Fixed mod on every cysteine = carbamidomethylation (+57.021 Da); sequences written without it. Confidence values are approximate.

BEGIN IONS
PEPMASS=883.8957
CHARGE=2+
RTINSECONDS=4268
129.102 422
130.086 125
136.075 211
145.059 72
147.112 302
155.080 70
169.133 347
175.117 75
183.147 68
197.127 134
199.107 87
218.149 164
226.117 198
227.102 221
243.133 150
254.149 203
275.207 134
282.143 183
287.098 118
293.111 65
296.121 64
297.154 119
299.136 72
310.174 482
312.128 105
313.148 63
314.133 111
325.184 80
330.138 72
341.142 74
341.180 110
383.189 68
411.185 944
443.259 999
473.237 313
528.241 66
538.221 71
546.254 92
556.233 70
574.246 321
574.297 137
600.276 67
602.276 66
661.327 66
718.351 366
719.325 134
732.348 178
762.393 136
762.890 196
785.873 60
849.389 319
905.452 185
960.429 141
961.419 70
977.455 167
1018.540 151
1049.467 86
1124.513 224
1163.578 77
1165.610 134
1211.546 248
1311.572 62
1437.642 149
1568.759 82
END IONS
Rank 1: SGAGGPESFQMGSMPQAK - very high
Molecular formula: C73H115N21O26S2; Bond coverage: 12 of 17; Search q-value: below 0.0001; Observed mass: 1765.777 Da; Order not shown by the fragments: S1-G2, A3-G5, P6-E7, P15-Q16
Fragment matches: 147.112 y(1), 218.149 y(2), 443.259 y(4), 574.297 y(5), 661.327 y(6), 718.351 y(7), 849.389 y(8), 977.455 y(9), 1124.513 y(10), 1211.546 y(11), 1437.642 y(13), 719.325 y(13)(2+), 145.059 b(2), 330.138 b(5), 556.233 b(7), 129.102 y(1)-H2O, 130.086 y(1)-NH3, 960.429 y(9)-NH3, 312.128 b(5)-H2O, 538.221 b(7)-H2O, 528.241 a(7), 296.121 int PES-H2O, 297.154 int PQA, 314.133 int PES, 341.142 int GGPE

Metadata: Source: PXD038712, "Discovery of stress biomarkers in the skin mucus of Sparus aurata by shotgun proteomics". Sample organism: Sparus aurata. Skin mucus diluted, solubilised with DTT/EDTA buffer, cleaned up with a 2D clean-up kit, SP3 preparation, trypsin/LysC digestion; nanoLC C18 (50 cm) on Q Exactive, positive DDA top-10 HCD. Sample conditions: material: skin mucus; treatment: hypoxia. Enzyme used for proteolysis: trypsin. Instrument | Q Exactive.